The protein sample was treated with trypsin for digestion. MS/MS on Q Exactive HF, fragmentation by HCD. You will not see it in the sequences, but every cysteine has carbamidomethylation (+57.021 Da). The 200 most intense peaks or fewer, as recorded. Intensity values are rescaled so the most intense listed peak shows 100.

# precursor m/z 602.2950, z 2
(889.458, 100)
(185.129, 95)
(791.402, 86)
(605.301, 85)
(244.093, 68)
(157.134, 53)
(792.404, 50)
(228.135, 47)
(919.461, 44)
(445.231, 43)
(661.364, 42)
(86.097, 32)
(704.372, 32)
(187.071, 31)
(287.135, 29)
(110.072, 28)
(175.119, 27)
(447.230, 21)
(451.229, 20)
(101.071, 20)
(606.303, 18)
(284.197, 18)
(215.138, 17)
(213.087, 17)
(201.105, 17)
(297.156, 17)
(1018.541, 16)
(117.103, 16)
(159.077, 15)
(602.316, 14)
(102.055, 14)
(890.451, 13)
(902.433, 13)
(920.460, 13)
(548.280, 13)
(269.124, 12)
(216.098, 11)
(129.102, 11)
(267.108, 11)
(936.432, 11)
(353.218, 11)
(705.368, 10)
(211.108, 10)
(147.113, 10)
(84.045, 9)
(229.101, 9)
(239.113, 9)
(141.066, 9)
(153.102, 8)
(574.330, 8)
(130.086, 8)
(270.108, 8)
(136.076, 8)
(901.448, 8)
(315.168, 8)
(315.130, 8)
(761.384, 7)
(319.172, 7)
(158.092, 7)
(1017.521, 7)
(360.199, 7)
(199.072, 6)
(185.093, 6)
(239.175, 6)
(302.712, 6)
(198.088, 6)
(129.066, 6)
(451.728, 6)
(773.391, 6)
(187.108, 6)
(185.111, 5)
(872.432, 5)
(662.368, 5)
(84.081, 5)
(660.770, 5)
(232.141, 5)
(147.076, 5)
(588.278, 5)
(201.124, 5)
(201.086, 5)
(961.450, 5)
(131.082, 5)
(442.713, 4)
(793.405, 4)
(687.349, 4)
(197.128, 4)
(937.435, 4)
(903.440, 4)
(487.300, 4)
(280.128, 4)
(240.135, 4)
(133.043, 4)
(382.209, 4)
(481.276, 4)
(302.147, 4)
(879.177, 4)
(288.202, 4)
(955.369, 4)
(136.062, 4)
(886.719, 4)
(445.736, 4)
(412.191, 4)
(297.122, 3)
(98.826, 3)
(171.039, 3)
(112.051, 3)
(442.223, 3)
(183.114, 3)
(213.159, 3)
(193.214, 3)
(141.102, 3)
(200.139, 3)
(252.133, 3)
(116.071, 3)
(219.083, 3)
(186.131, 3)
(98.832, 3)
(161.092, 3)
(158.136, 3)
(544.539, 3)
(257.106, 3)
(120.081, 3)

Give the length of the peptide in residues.
Residues: 12.

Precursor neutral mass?
1202.575 Da; that is (m/z − 1.00728) times 2.

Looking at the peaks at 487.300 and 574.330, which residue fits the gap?
A difference of 87.030 is observed; it matches serine (S), residue mass 87.032.

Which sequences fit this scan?
GEGAPMSSAQIR, high

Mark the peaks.
175.119 is y1, 288.202 is y2, 487.300 is y4, 574.330 is y5, 661.364 is y6, 889.458 is y8, 445.231 is y8++, 1017.521 is y10, 187.071 is b2, 244.093 is b3, 315.130 is b4, 158.092 is y1-NH3, 872.432 is y8-NH3, 297.122 is b4-H2O, 159.077 is a2, 216.098 is a3, 287.135 is a4, 84.045 is immonium E-H2O, 86.097 is immonium L/I, 101.071 is immonium Q, 102.055 is immonium E, 445.736 is y8++ M+1, 662.368 is y6 M+1
Probable second peptide in the scan: ALVQSVGTGASGR, charge 2, m/z 601.83; its peaks: 185.129 is b2, 232.141 is y2, 284.197 is b3, 319.172 is y3, 447.230 is y5, 548.280 is y6, 605.301 is y7, 704.372 is y8, 791.402 is y9, 919.461 is y10